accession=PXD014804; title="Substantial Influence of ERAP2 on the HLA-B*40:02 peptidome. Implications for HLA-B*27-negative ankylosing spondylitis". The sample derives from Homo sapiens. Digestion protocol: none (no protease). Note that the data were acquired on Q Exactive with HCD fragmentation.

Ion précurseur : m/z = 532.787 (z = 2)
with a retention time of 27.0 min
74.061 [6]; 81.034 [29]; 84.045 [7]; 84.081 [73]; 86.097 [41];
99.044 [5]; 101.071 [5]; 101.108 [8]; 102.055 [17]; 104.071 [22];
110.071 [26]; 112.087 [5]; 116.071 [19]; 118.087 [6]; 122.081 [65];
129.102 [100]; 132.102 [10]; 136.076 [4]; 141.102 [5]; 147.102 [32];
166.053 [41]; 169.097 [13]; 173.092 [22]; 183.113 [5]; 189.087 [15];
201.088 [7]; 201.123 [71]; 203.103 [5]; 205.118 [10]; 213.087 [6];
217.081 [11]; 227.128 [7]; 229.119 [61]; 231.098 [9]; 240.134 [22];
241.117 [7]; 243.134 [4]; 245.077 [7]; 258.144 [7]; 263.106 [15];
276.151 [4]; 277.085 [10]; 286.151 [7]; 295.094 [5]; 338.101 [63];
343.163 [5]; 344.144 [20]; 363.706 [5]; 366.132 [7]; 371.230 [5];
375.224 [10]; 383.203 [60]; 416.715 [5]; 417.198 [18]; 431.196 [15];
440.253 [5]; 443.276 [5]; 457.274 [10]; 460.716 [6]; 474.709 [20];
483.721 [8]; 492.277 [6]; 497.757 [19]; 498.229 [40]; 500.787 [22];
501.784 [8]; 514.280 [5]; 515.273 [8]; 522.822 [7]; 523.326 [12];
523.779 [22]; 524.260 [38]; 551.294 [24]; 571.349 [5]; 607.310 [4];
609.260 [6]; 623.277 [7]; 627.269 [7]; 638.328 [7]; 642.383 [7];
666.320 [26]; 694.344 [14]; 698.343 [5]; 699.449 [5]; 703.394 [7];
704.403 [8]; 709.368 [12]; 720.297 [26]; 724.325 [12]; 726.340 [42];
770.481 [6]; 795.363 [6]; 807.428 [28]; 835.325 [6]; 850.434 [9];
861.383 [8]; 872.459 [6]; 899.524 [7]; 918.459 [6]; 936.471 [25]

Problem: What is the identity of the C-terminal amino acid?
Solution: Methionine, written M.

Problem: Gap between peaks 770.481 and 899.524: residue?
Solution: Gap 129.043: glutamate (E), residue mass 129.043.

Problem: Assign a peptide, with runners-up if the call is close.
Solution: KELSKIAEM(ox)
Confidence: confident
Alternative assignments: none

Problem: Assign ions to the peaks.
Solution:
84.05 E-H2O immonium
84.08 K-NH3 immonium
86.10 L/I immonium
101.11 a1
102.06 E immonium
166.05 y1
231.10 y2-CH4SO
240.13 b2-H2O
241.12 b2-NH3
258.14 b2
277.09 y2-H2O
295.09 y2
366.13 y3
371.23 b3
440.25 b4-H2O
500.79 p-CH4SO^2
523.78 p-H2O^2
607.31 y5
694.34 y6
699.45 b6
770.48 b7
807.43 y7
899.52 b8
918.46 y8-H2O
936.47 y8

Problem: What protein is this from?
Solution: Toll-like receptor 1 (TLR1, Q15399), residues 385 to 393.

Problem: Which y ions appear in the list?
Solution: y1, y2, y3, y5, y6, y7 and y8.

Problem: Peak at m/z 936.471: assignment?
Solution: The peak at m/z 936.471 is the ion y8, which here means the last 8 residues (ELSKIAEM), charge 1+.